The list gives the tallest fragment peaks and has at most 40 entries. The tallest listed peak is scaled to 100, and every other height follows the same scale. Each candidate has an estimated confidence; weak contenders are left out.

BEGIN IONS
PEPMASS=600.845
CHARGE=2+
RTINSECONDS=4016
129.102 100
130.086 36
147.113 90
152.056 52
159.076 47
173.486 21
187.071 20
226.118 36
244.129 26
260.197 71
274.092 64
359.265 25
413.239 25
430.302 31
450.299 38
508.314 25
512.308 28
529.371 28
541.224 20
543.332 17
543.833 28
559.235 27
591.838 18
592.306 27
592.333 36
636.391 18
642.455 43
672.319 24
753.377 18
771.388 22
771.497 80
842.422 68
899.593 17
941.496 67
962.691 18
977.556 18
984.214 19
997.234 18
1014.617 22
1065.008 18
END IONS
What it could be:
* DADKEIVAVIK | 0.99
Modified residues: none
Molecular formula: C53H93N13O18
Calculated mass: 1199.6762 Da
Matched intensity: 72%
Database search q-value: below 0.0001
Protein: isoleucine--tRNA ligase (CHLRE_16g651750v5, A8J9F3)
Protein positions: 395-405
Measured neutral mass: 1199.675 Da
Order not fixed by the main ion series: none
Fragment annotation: 129.102: y1-H2O, 130.086: y1-NH3, 147.113: y1, 159.076: a2, 187.071: b2, 244.129: int DK, 260.197: y2, 359.265: y3, 413.239: int EIVA, 430.302: y4, 450.299: y8++, 529.371: y5, 541.224: b5-H2O, 543.332: y10++, 559.235: b5, 591.838: prec-H2O++, 592.333: prec-NH3++, 642.455: y6, 672.319: b6, 753.377: b7-H2O, 771.388: b7, 771.497: y7, 842.422: b8, 899.593: y8, 941.496: b9, 1014.617: y9

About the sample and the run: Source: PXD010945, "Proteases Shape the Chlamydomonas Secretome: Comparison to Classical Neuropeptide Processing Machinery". The origin of the sample is Chlamydomonas reinhardtii. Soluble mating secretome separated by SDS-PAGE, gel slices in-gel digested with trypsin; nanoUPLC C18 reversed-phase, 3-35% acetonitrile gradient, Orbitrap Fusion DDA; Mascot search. Conditions of this sample: material: soluble secretome of mating gametes; extract: SDS-PAGE gel slice, tryptic digest. Cleaved with trypsin. Acquired on Orbitrap Fusion.